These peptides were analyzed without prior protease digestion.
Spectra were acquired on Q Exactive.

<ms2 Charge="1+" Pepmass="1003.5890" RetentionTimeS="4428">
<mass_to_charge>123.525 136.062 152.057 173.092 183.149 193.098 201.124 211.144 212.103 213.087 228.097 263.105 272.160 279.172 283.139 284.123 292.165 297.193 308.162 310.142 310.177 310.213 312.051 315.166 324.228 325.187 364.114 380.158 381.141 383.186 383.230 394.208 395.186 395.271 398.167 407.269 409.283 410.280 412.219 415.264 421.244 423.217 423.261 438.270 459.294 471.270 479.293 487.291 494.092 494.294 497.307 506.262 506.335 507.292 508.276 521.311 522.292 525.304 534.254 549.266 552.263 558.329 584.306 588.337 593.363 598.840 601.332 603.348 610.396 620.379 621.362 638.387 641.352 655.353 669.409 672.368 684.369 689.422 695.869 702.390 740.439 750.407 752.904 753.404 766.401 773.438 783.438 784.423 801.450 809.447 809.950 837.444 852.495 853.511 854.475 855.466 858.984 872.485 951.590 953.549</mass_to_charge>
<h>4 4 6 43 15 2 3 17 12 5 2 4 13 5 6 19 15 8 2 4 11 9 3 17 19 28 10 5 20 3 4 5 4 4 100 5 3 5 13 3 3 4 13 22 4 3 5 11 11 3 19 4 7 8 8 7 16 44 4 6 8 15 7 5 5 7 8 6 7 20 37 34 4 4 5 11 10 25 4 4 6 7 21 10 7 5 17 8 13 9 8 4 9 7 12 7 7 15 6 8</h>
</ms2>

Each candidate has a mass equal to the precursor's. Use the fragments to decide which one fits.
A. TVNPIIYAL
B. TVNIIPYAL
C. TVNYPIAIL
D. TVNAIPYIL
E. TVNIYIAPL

Select A (TVNPIIYAL). The b and y ion matches total 8 for A, 6 for B, 4 for C, 4 for D and 4 for E.

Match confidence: 99%
Peaks accounted for:
* 201.12 = b2
* 315.17 = b3
* 324.23 = PII internal
* 325.19 = NPI internal
* 394.21 = b4-H2O
* 412.22 = b4
* 438.27 = NPII internal
* 487.29 = PIIY internal
* 497.31 = a5
* 507.29 = b5-H2O
* 508.28 = b5-NH3
* 525.30 = b5
* 558.33 = PIIYA internal
* 610.40 = a6
* 620.38 = b6-H2O
* 621.36 = b6-NH3
* 638.39 = b6
* 689.42 = y6
* 783.44 = b7-H2O
* 784.42 = b7-NH3
* 801.45 = b7
* 854.48 = b8-H2O
* 855.47 = b8-NH3
* 872.49 = b8